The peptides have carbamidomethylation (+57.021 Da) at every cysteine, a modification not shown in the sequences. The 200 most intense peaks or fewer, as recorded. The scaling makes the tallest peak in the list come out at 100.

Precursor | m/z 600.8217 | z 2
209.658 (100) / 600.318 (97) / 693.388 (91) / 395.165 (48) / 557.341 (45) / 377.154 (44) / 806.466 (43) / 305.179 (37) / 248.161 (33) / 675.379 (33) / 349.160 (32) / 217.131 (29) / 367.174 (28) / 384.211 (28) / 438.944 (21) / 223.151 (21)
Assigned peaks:
  248.161 y2 +TK
  305.179 y3 +G
  693.388 y6 +FQL
  806.466 y7 +I
  395.165 b4
  675.379 y6-H2O
  377.154 b4-H2O
Call: EAGHIFQLGTK
ID confidence: 90%
Competing matches: n/a
PTMs: none
Formula: C54H85N15O16
Monoisotopic mass: 1199.6299 Da
Matched intensity: 45%
Specificity: one end was not made by the enzyme

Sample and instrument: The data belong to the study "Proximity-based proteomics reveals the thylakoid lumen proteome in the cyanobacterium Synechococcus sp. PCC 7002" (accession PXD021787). Species in the dataset: Synechococcus sp. and Picosynechococcus sp. PCC 7002. Sample details: strain: PCC 7002; material: cells; medium: A+ medium, 37 °C, continuous light; treatment: biotin-phenol 2.5 mM 30 min then H2O2 10 mM 1 min (APEX2 labelling); extract: streptavidin enrichment of biotinylated proteins, on-bead trypsin digest. The digestion used trypsin. The instrument in this experiment was Q Exactive HF-X. The peak lists were processed by MaxQuant, which moves fragments of known charge to their 1+ m/z.